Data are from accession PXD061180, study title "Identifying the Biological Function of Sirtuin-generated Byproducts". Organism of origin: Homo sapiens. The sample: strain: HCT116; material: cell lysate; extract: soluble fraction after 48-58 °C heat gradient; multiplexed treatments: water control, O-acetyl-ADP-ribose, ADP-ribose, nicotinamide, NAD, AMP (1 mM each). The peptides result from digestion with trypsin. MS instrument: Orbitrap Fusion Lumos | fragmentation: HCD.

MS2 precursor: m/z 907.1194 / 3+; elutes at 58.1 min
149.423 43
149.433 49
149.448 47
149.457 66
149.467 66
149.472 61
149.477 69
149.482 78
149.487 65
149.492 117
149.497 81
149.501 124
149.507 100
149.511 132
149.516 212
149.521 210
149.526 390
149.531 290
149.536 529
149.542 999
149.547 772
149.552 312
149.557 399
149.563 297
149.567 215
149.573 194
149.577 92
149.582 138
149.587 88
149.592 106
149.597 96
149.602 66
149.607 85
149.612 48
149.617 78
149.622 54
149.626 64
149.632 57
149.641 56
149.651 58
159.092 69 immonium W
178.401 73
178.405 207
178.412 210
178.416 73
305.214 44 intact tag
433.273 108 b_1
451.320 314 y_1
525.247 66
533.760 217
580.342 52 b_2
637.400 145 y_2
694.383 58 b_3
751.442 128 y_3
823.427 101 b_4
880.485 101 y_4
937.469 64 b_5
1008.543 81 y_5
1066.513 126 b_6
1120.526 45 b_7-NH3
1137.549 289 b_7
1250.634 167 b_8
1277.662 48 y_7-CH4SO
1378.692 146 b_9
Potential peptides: {"(+304.21)-QFNENEAIQWM(+15.99)QENWK(+304.21)": 0.99}
Taxon: Homo sapiens; Observed mass: 2718.336 Da; Order not shown by the fragments: W10-M11